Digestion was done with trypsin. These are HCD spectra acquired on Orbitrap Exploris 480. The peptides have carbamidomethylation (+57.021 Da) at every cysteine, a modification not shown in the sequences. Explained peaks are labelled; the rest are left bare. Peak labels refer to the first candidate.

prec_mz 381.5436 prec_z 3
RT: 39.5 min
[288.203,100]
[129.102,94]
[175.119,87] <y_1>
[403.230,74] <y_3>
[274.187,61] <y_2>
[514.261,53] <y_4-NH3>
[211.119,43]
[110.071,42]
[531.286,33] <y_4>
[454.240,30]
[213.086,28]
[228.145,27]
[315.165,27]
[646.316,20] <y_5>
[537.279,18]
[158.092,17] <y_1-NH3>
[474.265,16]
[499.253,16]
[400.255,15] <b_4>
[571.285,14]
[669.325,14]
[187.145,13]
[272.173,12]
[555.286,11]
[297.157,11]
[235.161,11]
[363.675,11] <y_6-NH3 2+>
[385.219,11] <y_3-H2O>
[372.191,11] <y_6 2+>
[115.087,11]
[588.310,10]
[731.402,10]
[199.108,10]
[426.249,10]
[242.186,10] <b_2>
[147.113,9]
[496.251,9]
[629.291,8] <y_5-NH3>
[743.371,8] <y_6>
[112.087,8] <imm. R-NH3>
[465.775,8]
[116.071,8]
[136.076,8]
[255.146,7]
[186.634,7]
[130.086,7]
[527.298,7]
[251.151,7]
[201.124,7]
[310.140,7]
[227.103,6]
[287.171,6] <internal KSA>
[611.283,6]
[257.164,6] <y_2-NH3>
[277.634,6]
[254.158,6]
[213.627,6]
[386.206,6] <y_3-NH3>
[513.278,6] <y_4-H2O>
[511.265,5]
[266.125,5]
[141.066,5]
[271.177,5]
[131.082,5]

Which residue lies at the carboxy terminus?
R, that is, arginine.

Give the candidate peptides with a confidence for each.
LKSAPDQEVR (very strong)

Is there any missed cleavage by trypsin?
Cleavage was missed after K2, for a total of 1.

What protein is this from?
ADP-ribosylation factor-like protein 3 (Arl3, Q9WUL7), residues 10 to 19.